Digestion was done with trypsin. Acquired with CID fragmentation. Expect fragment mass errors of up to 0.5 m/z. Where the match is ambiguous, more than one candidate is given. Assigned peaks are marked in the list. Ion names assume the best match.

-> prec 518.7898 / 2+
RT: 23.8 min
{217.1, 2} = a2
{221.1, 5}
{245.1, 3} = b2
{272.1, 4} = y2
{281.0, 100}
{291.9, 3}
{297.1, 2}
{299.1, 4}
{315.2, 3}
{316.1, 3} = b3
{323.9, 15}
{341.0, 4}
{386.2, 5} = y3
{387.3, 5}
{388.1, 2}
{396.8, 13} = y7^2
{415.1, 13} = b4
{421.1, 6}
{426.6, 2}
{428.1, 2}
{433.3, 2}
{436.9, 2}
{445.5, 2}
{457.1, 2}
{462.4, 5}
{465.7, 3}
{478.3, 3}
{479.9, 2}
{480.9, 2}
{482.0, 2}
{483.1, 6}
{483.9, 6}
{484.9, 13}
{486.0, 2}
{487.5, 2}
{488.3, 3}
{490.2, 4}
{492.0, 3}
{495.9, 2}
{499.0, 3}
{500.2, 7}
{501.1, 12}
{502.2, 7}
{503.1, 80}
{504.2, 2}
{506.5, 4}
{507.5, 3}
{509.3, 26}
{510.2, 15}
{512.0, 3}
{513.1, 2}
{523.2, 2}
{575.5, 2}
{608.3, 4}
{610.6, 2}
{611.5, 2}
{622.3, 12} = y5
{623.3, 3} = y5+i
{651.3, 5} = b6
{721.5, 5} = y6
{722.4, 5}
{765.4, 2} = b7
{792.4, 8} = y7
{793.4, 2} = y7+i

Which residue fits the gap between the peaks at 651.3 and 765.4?
Difference 114.1, in line with asparagine (N) (residue mass 114.0).

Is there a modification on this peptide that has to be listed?
Negative.

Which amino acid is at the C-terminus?
Arginine [R].

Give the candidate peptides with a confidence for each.
LMAVVHNPR - confident

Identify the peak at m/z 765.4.
Peak at m/z 765.4, assigned b7: the first 7 residues (LMAVVHN), charge 1+.

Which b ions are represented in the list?
b2, b3, b4, b6 and b7.

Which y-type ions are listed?
y2, y3, y5, y6 and y7.